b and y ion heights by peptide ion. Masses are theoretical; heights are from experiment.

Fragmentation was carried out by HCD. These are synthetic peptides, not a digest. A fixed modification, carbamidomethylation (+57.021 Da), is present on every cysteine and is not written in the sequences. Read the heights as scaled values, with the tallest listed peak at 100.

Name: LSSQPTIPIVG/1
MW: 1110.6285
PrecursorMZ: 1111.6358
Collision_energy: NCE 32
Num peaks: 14
175.108 7 y(2)
201.123 41 b(2)
288.155 4 b(3)
288.192 4 y(3)
385.245 100 y(4)
416.214 60 b(4)
498.329 14 y(5)
513.267 9 b(5)
614.314 31 b(6)
696.429 17 y(7)
727.398 32 b(7)
824.451 3 b(8)
937.535 2 b(9)
1036.604 1 b(10)

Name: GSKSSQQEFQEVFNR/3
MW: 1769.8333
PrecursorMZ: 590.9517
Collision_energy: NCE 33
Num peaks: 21
145.061 6 b(2)
175.119 23 y(1)
218.619 1 y(3)++
273.156 6 b(3)
288.143 7 b(6)++
289.162 17 y(2)
352.172 10 b(7)++
360.188 5 b(4)
416.693 8 b(8)++
436.230 66 y(3)
447.220 5 b(5)
535.299 63 y(4)
575.278 20 b(6)
664.341 100 y(5)
703.337 17 b(7)
792.400 76 y(6)
832.380 28 b(8)
939.468 41 y(7)
979.448 7 b(9)
1068.511 10 y(8)
1107.506 2 b(10)

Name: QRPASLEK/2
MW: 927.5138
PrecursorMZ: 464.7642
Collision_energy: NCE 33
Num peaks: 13
147.113 100 y(1)
270.648 6 b(5)++
276.155 27 y(2)
285.167 29 b(2)
322.684 6 y(6)++
389.239 7 y(3)
391.711 3 b(7)++
453.257 9 b(4)
476.271 6 y(4)
540.289 73 b(5)
644.361 29 y(6)
653.373 92 b(6)
782.416 98 b(7)

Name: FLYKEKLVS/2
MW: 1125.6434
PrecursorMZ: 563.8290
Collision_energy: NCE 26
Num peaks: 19
106.050 6 y(1)
205.118 51 y(2)
261.160 99 b(2)
352.221 3 y(6)++
424.223 14 b(3)
433.753 54 y(7)++
446.297 8 y(4)
461.773 21 b(7)++
490.295 24 y(8)++
511.308 90 b(8)++
552.318 3 b(4)
575.340 14 y(5)
681.361 14 b(5)
703.435 37 y(6)
809.456 17 b(6)
866.498 100 y(7)
922.540 49 b(7)
979.582 4 y(8)
1021.608 5 b(8)

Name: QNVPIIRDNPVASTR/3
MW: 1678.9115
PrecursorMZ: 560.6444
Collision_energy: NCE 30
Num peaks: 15
175.119 3 y(1)
243.109 11 b(2)
315.682 2 y(6)++
342.177 6 b(3)
363.199 2 y(3)
434.236 10 y(4)
508.268 3 y(9)++
533.304 2 y(5)
564.810 9 y(10)++
621.352 7 y(11)++
630.357 4 y(6)
669.878 100 y(12)++
719.412 17 y(13)++
744.400 2 y(7)
776.434 5 y(14)++

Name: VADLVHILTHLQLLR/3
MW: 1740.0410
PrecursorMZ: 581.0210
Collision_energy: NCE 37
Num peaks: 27
171.113 28 b(2)
175.119 28 y(1)
286.140 52 b(3)
288.203 5 y(2)
390.248 16 y(6)++
399.224 9 b(4)
401.287 9 y(3)
440.772 10 y(7)++
497.314 7 y(8)++
529.346 35 y(4)
550.317 3 b(10)++
553.856 14 y(9)++
622.385 48 y(10)++
635.351 5 b(6)
642.430 46 y(5)
671.919 6 y(11)++
728.462 3 y(12)++
748.435 7 b(7)
779.489 29 y(6)
785.975 8 y(13)++
821.494 8 y(14)++
861.519 3 b(8)
880.536 50 y(7)
962.567 2 b(9)
993.620 100 y(8)
1106.704 54 y(9)
1243.763 20 y(10)